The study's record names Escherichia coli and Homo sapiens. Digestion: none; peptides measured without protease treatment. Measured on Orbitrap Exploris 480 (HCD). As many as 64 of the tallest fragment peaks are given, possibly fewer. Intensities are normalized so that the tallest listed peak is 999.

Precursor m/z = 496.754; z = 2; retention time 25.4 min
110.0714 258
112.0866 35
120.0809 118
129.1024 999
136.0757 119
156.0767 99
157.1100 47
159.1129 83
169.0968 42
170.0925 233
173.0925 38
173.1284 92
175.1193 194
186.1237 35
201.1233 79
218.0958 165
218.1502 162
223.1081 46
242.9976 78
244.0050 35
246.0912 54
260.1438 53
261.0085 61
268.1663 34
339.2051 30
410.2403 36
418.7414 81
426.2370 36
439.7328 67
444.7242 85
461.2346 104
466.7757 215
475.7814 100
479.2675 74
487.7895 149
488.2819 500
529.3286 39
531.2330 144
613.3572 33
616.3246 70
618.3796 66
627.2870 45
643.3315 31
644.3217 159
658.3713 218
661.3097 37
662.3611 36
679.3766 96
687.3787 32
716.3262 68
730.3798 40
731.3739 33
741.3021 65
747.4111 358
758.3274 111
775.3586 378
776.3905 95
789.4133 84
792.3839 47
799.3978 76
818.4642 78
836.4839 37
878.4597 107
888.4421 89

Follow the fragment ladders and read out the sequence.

The precursor sits at m/z 496.754 with charge 2+, so the neutral mass is 991.493 Da.

From the C-terminus, the y series, with water plus one proton (19.018) as its origin:
y2 218.1502: +199.1324 = a gap, perhaps A + K
y 618.3796: +400.2294 = unidentified residues
y 747.4111: +129.0315 = E
y 878.4597: +131.0486 = M
End of the y ladder to MH+: 114.04 = N

From a start of one proton (1.007), the b ions read from the N-terminal end:
b2 246.0912: +245.0839 = a gap, perhaps M + N
b4 531.2330: +285.1418 = a gap, perhaps E + R, or V + W
b5 644.3217: +113.0887 = L/I
b6 775.3586: +131.0369 = M
The whole peptide (MH+ - H2O) lies 199.13 above the last b ion, matching a gap, perhaps A + K

From b 531.2330, y 618.3796 and the neutral mass: 156.10 = R

Result: NMERLM<199.1324>, incomplete where a mass is shown. Any L could be I.

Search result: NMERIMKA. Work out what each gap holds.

199.1324 Da is KA, whose residues add up to 199.132.
Peptide mass: 991.494 Da (calculated).

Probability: 99%
Identified fragments:
- 775.3586: b6
- 747.4111: y6
- 218.0958: a2
- 218.1502: y2
- 644.3217: b5
- 531.2330: b4
- 758.3274: b6-NH3
- 878.4597: y7
- 201.1233: y2-NH3
- 616.3246: a5
- 439.7328: y7(2+)
- 618.3796: y5
- 246.0912: b2
- 627.2870: b5-NH3
- 529.3286: RIMK internal
- 112.0866: immonium R-NH3